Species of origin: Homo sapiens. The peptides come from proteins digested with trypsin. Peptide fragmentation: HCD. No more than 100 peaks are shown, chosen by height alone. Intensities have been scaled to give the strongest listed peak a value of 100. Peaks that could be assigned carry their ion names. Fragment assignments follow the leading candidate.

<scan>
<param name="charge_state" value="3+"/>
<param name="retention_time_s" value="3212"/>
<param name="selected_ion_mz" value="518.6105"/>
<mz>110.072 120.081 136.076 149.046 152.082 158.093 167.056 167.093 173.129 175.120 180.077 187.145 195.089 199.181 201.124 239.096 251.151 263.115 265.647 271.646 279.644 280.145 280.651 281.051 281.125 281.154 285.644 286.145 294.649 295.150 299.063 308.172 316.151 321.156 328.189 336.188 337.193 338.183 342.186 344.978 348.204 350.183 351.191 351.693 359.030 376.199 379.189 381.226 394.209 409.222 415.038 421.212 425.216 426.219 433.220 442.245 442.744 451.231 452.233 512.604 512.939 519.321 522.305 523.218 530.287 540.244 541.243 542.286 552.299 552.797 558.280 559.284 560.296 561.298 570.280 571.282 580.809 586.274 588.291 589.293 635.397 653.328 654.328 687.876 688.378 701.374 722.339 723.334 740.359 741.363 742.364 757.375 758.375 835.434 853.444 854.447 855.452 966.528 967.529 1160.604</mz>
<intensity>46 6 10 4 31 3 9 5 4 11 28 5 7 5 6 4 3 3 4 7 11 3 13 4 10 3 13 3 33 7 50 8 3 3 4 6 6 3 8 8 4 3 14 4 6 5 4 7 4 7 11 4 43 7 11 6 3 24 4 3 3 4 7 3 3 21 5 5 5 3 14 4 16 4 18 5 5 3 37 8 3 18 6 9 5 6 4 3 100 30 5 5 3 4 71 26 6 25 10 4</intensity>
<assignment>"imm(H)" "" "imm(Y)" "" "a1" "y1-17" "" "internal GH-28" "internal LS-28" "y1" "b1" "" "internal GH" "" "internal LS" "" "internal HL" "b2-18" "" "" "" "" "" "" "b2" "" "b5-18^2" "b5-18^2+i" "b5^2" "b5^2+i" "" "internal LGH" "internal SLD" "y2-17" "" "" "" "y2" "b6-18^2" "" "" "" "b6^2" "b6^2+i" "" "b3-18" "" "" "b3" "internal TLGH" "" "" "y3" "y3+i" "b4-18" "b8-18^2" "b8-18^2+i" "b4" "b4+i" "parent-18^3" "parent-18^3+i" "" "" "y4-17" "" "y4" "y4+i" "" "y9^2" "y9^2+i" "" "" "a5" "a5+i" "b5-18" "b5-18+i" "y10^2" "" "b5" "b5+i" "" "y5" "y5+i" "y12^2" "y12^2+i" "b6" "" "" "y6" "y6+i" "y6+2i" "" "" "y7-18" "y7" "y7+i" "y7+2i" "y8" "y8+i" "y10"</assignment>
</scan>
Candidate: [+42.0106]-HTLGHLLSLDSYR (secure)
Mods: acetylation on the N-terminus; Species: Homo sapiens; Residues whose order the peaks leave open: none